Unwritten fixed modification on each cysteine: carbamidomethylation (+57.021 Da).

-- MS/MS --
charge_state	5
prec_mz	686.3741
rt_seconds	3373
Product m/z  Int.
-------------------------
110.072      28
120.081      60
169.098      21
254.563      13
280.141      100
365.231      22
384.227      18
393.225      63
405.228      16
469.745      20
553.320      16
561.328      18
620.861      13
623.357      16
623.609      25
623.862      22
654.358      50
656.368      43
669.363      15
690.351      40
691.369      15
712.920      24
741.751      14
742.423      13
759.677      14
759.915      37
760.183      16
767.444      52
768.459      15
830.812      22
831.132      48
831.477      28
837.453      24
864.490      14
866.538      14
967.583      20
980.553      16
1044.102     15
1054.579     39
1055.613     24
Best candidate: AAHLPAEFTPAVHASLDKFLASVSTVLTSKYR (prob. 0.90)
Calculated mass: 3426.8300 Da; Matched intensity: 59%; Bonds covered: 12 of 31; From protein: Hemoglobin subunit alpha (HBA1, P69905); Protein positions: 111-142; Precursor neutral mass: 3426.834 Da
Explained peaks:
280.14 b3+
393.23 b4+
120.08 Imm-F
767.44 y6+
654.36 y5+
656.37 y12++
690.35 b7+
1054.58 y9+
110.07 Imm-H
712.92 y13++
365.23 a4+
169.10 PA internal
469.75 b9++
384.23 y6++
553.32 y4+
405.23 PAVH internal
864.49 y24+++
741.75 y20+++

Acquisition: Sample from Homo sapiens. Fragmented by HCD.